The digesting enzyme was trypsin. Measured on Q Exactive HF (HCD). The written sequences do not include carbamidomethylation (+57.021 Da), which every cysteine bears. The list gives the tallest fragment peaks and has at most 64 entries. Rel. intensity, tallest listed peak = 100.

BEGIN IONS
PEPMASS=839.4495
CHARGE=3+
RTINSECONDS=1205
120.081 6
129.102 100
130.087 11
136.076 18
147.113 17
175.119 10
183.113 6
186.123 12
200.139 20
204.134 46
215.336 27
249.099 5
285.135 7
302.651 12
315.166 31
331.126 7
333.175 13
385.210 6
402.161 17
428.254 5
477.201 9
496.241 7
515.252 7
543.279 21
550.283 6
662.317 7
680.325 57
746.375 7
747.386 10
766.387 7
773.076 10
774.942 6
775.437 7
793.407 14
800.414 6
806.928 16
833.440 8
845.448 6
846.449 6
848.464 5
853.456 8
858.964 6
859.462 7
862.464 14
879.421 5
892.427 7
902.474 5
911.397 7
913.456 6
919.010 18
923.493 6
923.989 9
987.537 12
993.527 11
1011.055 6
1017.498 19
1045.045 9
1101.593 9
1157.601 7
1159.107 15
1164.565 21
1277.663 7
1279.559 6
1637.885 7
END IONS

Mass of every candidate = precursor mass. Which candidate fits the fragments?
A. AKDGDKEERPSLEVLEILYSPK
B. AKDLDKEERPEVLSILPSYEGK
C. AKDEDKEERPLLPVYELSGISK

B, namely AKDLDKEERPEVLSILPSYEGK.

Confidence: near certain
Fragment ions: {"129.102": "y1-H2O", "130.087": "y1-NH3", "136.076": "immonium Y", "147.113": "y1", "183.113": "b2-NH3", "186.123": "y2-H2O", "200.139": "b2", "204.134": "y2", "315.166": "b3", "333.175": "y3", "428.254": "b4", "477.201": "internal PSYE", "496.241": "y4", "543.279": "b5", "662.317": "y6-H2O", "680.325": "y6", "773.076": "y20 3+", "793.407": "y7", "800.414": "b7", "833.440": "prec-H2O 3+", "853.456": "b15-H2O 2+", "858.964": "y15 2+", "859.462": "y15 2+ iso1", "862.464": "b15 2+", "919.010": "b16 2+", "923.493": "y16 2+", "923.989": "y16 2+ iso1", "987.537": "y17 2+", "993.527": "y9", "1011.055": "b18 2+", "1045.045": "y18 2+", "1101.593": "y19 2+", "1159.107": "y20 2+"}